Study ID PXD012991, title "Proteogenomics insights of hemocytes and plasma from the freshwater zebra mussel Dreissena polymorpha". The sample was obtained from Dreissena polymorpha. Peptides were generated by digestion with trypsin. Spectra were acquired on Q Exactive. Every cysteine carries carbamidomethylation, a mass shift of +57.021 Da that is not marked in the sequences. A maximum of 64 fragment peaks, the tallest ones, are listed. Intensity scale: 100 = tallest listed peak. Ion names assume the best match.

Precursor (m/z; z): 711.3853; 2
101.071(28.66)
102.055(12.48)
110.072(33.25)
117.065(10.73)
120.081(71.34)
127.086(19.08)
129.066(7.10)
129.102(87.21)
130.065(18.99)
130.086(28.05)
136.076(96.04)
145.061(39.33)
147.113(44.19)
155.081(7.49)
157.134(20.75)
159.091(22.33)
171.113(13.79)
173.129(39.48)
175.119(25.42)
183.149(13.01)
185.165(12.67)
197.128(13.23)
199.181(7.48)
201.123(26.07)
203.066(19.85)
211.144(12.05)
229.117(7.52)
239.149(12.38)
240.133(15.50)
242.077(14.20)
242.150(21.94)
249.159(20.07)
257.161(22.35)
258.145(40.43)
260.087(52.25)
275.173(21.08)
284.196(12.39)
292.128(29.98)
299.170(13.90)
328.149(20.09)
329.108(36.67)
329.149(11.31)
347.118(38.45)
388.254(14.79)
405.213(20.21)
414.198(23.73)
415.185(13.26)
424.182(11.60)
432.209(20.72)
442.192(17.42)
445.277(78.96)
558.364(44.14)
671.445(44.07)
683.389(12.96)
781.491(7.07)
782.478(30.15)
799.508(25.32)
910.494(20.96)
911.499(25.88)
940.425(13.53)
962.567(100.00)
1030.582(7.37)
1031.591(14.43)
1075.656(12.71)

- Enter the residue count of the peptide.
  The peptide is 13 residues long.

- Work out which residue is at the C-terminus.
  Lysine (K)

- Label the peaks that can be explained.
  147.113 (y1), 275.173 (y2), 388.254 (y3), 445.277 (y4), 558.364 (y5), 671.445 (y6), 799.508 (y7), 962.567 (y8), 1075.656 (y9), 145.061 (b2), 260.087 (b3), 347.118 (b4), 129.102 (y1-18), 130.086 (y1-17), 257.161 (y2-18), 258.145 (y2-17), 782.478 (y7-17), 242.077 (b3-18), 329.108 (b4-18), 442.192 (b5-18), 117.065 (a2), 171.113 (int. LG), 173.129 (int. SL-28), 201.123 (int. SL), 203.066 (int. DS), 242.150 (int. QL), 284.196 (int. LLG), 292.128 (int. YQ), 299.170 (int. GLQ), 405.213 (int. LYQ), 101.071 (imm Q), 136.076 (imm Y)

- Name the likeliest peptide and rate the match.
  SGDSLYQLLGLQK
Match confidence: 99%
Close rivals: none in contention

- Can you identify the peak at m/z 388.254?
  Peak at m/z 388.254, assigned y3: the last 3 residues (LQK), charge 1+.

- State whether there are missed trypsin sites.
  None.

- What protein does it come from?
  J domain-containing protein (DPMN_014486, A0A9D4N7D7), residues 10 to 22.